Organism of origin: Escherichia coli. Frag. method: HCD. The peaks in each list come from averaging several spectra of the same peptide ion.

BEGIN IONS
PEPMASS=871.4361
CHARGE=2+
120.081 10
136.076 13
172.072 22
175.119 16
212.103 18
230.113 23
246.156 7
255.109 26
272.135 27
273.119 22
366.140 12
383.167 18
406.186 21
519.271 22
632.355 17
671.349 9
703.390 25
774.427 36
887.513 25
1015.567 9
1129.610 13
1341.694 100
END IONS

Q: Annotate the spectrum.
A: {"b2": 172.07, "y1": 175.12, "internal TQ-H2O": 212.10, "internal TQ": 230.11, "y2": 246.16, "b3-H2O": 255.11, "b3": 273.12, "b4-H2O": 383.17, "y3": 406.19, "y4": 519.27, "y5": 632.36, "y12(2+)": 671.35, "y6": 703.39, "y7": 774.43, "y8": 887.51, "y9": 1015.57, "y10": 1129.61, "y12": 1341.69}

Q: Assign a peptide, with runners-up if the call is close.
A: GNTQPDNQLAALLC(+57.02)AR
Conf.: 99%
Lower-ranked matches: none in contention

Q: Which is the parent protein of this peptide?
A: Uncharacterized protein YciW (yciW, P76035), residues 259 to 274.

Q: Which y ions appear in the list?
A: y1, y2, y3, y4, y5, y6, y7, y8, y9, y10 and y12.

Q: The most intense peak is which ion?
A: The m/z 1341.694 peak is y12, meaning the last 12 residues (PDNQLAALLCAR), charge 1+.

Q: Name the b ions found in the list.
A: b2 and b3.